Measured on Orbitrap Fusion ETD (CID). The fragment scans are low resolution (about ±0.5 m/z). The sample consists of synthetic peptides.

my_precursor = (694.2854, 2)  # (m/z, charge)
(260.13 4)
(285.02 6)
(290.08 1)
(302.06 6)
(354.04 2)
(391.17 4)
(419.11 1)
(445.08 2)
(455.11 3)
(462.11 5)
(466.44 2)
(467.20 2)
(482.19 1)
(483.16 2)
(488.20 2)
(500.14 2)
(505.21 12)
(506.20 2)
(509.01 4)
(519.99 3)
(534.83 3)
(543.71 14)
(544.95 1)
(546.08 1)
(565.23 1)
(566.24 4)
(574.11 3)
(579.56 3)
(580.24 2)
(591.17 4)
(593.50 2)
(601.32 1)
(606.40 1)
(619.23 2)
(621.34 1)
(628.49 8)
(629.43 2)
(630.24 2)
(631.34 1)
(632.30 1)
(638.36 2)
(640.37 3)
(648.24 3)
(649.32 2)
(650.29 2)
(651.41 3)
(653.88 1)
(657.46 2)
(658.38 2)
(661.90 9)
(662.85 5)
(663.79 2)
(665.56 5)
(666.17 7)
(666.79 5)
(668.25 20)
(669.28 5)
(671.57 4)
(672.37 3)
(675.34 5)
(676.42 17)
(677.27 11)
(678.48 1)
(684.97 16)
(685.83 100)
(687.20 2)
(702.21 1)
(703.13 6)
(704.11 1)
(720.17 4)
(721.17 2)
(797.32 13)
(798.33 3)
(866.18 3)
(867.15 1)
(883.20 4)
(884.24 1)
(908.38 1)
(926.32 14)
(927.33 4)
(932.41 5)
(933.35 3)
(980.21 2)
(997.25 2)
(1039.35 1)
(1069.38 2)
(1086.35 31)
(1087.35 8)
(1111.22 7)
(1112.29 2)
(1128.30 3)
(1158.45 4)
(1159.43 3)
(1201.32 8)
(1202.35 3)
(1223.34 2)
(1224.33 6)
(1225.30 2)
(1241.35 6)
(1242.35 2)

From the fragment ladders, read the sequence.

The precursor is at m/z 694.2854, its charge is 2+, and its neutral mass is 1386.556 Da.

y ladder, read from the C-terminal end, beginning with water plus a proton (19.018):
y2 260.13: +241.11 = a mass that would fit K/Q + L/I
y3 391.17: +131.04 = M
y4 505.21: +114.04 = N
y5 668.25: +163.04 = Y
y6 797.32: +129.07 = E
y7 926.32: +129.00 = E
y8 1086.35: +160.03 = C(+57.02)
y9 1201.32: +114.97 = D
Beyond the last y ion, up to the whole peptide (MH+): 186.24 = W

b series | from N-terminus | start H+ (1.007):
b2 302.06: +301.05 = a mass that would fit D + W
b3 462.11: +160.05 = C(+57.02)
b4 591.17: +129.06 = E
b5 720.17: +129.00 = E
b6 883.20: +163.03 = Y
b7 997.25: +114.05 = N
b8 1128.30: +131.05 = M
b9 1241.35: +113.05 = L/I
From the end of the b ladder to the whole peptide (MH+, less water): 128.20 = K/Q

The peptide comes out as WDC[+57.0215]EEYNMIK, calculated mass 1386.558 Da. Caveat: nothing in these steps tells L from I or K from Q.

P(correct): 99%
Peaks accounted for:
* 260.13 = y2
* 302.06 = b2
* 391.17 = y3
* 462.11 = b3
* 505.21 = y4
* 506.20 = y4 iso1
* 543.71 = y8^2
* 591.17 = b4
* 668.25 = y5
* 669.28 = y5 iso1
* 684.97 = precursor-18^2
* 720.17 = b5
* 721.17 = b5 iso1
* 797.32 = y6
* 798.33 = y6 iso1
* 883.20 = b6
* 884.24 = b6 iso1
* 926.32 = y7
* 927.33 = y7 iso1
* 980.21 = b7-17
* 997.25 = b7
* 1069.38 = y8-17
* 1086.35 = y8
* 1087.35 = y8 iso1
* 1111.22 = b8-17
* 1112.29 = b8-17 iso1
* 1128.30 = b8
* 1201.32 = y9
* 1202.35 = y9 iso1
* 1224.33 = b9-17
* 1225.30 = b9-17 iso1
* 1241.35 = b9
* 1242.35 = b9 iso1